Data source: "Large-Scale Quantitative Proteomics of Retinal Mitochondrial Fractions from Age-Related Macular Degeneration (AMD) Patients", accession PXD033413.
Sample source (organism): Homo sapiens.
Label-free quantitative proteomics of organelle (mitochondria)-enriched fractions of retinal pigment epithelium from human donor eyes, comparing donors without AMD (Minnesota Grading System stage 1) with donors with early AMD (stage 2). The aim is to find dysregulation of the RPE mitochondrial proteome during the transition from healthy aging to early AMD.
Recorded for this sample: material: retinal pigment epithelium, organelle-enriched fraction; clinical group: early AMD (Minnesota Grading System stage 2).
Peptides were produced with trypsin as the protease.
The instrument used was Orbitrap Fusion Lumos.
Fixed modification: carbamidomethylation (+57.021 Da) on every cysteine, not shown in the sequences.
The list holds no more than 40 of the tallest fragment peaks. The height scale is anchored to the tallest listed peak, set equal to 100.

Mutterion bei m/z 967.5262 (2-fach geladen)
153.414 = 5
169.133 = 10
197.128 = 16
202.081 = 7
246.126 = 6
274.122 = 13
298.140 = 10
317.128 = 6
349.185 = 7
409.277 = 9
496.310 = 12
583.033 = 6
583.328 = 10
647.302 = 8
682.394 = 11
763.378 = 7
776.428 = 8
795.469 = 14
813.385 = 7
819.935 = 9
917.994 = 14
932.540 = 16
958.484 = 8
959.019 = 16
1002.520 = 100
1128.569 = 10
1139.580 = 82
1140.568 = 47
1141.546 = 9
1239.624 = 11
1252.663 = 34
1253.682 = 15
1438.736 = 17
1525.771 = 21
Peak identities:
* 776.428 = y7
* 1002.520 = y9 +PE
* 1139.580 = y10 +H
* 1252.663 = y11 +I
* 1438.736 = y12 +W
* 1525.771 = y13 +S
* 763.378 = y13^2+
* 819.935 = y14^2+ +L
* 917.994 = y16^2+ +PV
* 197.128 = b2 +VP
* 409.277 = b4 +VL
* 496.310 = b5 +S
* 682.394 = b6 +W
* 795.469 = b7 +I
* 932.540 = b8 +H
* 169.133 = a2
* 959.019 = prec-NH3^2+
Sequence: VPVLSWIHPESQATITR
Match confidence: almost certain
Modifications: none; Monoisotopic mass: 1933.0421 Da; Share of listed intensity explained: 68%; Bond coverage: 9 of 16; Source protein: Phosphatidylinositol-3-phosphate phosphatase MTMR1 (MTMR1, Q13613); Stretches of unproven order: P9-E10, S11-R17